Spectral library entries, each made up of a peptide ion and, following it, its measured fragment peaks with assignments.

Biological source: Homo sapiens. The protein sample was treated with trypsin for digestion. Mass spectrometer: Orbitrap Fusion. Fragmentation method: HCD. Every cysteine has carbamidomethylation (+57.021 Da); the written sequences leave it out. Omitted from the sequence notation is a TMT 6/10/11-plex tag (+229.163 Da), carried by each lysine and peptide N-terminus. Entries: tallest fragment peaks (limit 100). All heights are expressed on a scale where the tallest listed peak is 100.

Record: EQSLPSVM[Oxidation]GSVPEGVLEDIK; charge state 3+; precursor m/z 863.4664
  110.0713; I=23
  120.0805; I=17
  136.0754; I=17
  155.0810; I=9
  159.0914; I=8
  169.1332; I=14
  173.4523; I=25
  173.4618; I=68
  175.1189; I=10
  183.1492; I=10
  199.1072; I=10
  226.1181; I=8
  226.1550; I=11
  227.1029; I=7
  230.1702; I=62 <whole tag>
  248.1808; I=100
  254.1494; I=10
  301.2079; I=11
  339.1313; I=7
  341.1457; I=7
  343.2536; I=11
  355.1981; I=7
  376.2751; I=66 <y1>
  383.1931; I=8 <internal VPEG>
  414.2908; I=12
  423.7519; I=7
  473.3283; I=8
  489.3596; I=21 <y2>
  529.3188; I=32
  539.3769; I=9
  574.3033; I=11 <b3>
  577.3176; I=26
  588.4285; I=14
  604.3893; I=8 <y3>
  614.8552; I=12 <y9^2>
  630.3674; I=10
  687.3879; I=54 <b4>
  690.4007; I=32
  706.3992; I=8
  719.4622; I=8
  721.9616; I=12
  726.8954; I=8
  732.3963; I=9
  733.4311; I=12 <y4>
  741.3923; I=8
  779.4224; I=11
  789.4753; I=42
  797.4332; I=13
  800.9281; I=7 <y13-H2O^2>
  830.9478; I=19
  841.4755; I=26
  846.4992; I=66
  847.2203; I=16
  847.9533; I=8
  850.5280; I=24
  854.4659; I=20
  857.4566; I=9 <prec-H2O^3>
  858.4791; I=11
  871.4750; I=20 <b6>
  876.4349; I=31
  877.4274; I=7
  905.4858; I=8
  931.4960; I=16
  931.9326; I=9
  942.5513; I=8 <a7>
  946.9471; I=7
  963.9332; I=8
  965.2296; I=7
  965.5522; I=17
  970.5403; I=19 <b7>
  988.5009; I=9
  989.0169; I=8
  999.0957; I=8
  1002.6026; I=11 <y7>
  1014.6149; I=9
  1036.9539; I=9
  1039.0513; I=13
  1042.6167; I=29
  1059.0715; I=11
  1077.2452; I=9
  1108.5089; I=9
  1117.0186; I=20
  1138.5306; I=11
  1149.0155; I=15
  1163.5906; I=7
  1189.6129; I=8
  1197.6399; I=19
  1215.1315; I=14
  1216.6282; I=8
  1228.7003; I=61 <y9>
  1243.6281; I=9 <b10-H2O>
  1250.6709; I=9
  1261.6208; I=8 <b10>
  1279.6826; I=8
  1350.6826; I=7
  1360.6993; I=8 <b11>
  1477.7821; I=7
  1567.8125; I=8
  1568.8352; I=22
  1928.6541; I=14
Match confidence: near certain